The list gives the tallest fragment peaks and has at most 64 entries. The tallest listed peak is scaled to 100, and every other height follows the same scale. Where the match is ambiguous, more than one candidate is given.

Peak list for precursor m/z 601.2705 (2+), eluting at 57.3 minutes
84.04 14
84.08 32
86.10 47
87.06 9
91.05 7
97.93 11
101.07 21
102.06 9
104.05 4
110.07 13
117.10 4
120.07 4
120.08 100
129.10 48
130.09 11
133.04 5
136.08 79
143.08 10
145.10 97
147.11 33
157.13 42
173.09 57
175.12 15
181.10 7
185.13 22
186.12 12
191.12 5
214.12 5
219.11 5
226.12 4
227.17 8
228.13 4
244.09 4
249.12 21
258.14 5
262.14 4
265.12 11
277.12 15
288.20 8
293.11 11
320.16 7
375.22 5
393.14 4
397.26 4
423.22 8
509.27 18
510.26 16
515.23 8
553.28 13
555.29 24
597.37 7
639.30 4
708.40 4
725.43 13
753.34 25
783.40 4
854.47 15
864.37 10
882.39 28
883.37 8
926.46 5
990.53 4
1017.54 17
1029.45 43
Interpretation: TAFENESFEK (confidence 0.99)
Elemental formula: C53H76N12O20
Precursor mass error: -2.9 ppm
Matched intensity: 55%
Backbone bonds with an ion: 7 of 9
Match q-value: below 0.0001
Measured neutral mass: 1200.526 Da
Order taken from the database: T1-A2, F8-E9
Assignments: 84.04 imm. E-H2O | 84.08 imm. K-NH3 | 87.06 imm. N | 102.06 imm. E | 120.08 imm. F | 129.10 y1-H2O | 130.09 y1-NH3 | 145.10 a2 | 147.11 y1 | 173.09 b2 | 191.12 internal-AF-CO | 219.11 internal-AF | 244.09 internal-EN | 249.12 internal-FE-CO | 258.14 y2-H2O | 277.12 internal-FE | 320.16 b3 | 423.22 y3 | 510.26 y4 | 515.23 y8(2+) | 639.30 y5 | 753.34 y6 | 864.37 y7-H2O | 882.39 y7 | 1029.45 y8

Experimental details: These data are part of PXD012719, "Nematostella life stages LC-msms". The sample analysed here came from Nematostella vectensis. Digestion enzyme: trypsin. Instrument and fragmentation method: Q Exactive, HCD.